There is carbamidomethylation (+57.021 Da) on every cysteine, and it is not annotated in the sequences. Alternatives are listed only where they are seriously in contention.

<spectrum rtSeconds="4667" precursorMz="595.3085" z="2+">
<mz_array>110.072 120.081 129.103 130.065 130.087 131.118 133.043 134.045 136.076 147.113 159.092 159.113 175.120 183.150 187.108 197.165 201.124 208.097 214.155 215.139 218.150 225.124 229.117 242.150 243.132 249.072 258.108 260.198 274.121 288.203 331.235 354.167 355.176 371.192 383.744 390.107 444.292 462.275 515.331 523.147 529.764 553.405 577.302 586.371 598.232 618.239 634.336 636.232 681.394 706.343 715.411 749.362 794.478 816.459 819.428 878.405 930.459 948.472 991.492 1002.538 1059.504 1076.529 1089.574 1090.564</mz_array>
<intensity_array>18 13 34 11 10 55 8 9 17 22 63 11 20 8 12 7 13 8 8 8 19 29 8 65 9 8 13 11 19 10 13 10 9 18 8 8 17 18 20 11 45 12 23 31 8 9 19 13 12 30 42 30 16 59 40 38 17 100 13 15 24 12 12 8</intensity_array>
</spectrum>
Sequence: IQELEDMLAK, probability 0.99
Formula: C51H88N12O18S | Calculated monoisotopic mass: 1188.6060 Da | Error: -3.0 ppm | Intensity explained: 42% | Source protein: Lamin-B1 (Lmnb1, P14733) | Organism: Mus musculus | Observed mass: 1188.602 Da
Labelled peaks:
147.11 → y1 +K
218.15 → y2 +A
331.24 → y3 +L
462.28 → y4 +M
577.30 → y5 +D
706.34 → y6 +E
819.43 → y7 +L
948.47 → y8 +E
1076.53 → y9 +Q
242.15 → b2 +IQ
371.19 → b3 +E
129.10 → y1-H2O
130.09 → y1-NH3
201.12 → y2-NH3
930.46 → y8-H2O
1059.50 → y9-NH3
529.76 → y9-H2O^2
225.12 → b2-NH3
354.17 → b3-NH3
214.16 → a2
Probably co-isolated: VSWTEAAGVIR (2+, m/z 594.82): y1 175.12, b2 187.11, y2 288.20, y4 444.29, y5 515.33, y6 586.37, y7 715.41, y8 816.46, y9 1002.54, y10 1089.57

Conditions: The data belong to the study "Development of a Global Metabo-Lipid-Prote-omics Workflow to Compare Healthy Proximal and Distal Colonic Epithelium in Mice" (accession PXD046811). Species sampled: Mus musculus. The sample: genotype: wild type; health: healthy. Peptides were generated by digestion with trypsin. The fragmentation method was HCD, and the measurements were made on Q Exactive HF-X.